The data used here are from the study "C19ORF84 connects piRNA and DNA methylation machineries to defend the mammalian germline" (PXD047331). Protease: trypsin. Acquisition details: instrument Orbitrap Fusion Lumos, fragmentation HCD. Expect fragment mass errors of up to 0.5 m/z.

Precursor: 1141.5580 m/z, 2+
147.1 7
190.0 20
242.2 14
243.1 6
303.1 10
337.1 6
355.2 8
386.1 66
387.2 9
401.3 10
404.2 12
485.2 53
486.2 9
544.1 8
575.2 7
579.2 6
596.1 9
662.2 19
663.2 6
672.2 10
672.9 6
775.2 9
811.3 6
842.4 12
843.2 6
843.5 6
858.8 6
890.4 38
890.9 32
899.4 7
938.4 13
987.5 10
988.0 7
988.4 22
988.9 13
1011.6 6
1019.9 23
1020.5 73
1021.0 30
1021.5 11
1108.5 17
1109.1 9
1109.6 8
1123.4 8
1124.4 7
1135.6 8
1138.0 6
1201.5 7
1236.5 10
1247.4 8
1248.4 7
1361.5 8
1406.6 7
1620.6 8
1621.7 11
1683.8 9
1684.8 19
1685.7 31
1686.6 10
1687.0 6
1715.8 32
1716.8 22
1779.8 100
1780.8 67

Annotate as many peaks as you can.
{"y(3)": 401.3, "y(5)": 575.2, "y(6)": 662.2, "y(7)": 775.2, "y(8)": 938.4, "y(10)": 1108.5, "y(11)": 1236.5, "y(13)": 1406.6, "y(15)(2+)": 842.4, "y(16)": 1779.8, "y(16)(2+)": 890.4, "b(1)": 190.0, "b(2)": 303.1, "b(3)": 404.2, "b(3)-18": 386.1, "b(4)-18": 485.2, "b(3)-18+i": 387.2, "b(4)-18+i": 486.2, "y(6)+i": 663.2, "y(16)+i": 1780.8}

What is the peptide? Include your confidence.
[Acetyl]-M[Oxidation]LTVPEM[Oxidation]GLQGLYISSSPER (prob. 99%)

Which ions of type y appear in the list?
y3, y5, y6, y7, y8, y10, y11, y13, y15 and y16.

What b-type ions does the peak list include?
b1, b2 and b3.

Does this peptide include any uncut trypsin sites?
Missed sites: 0.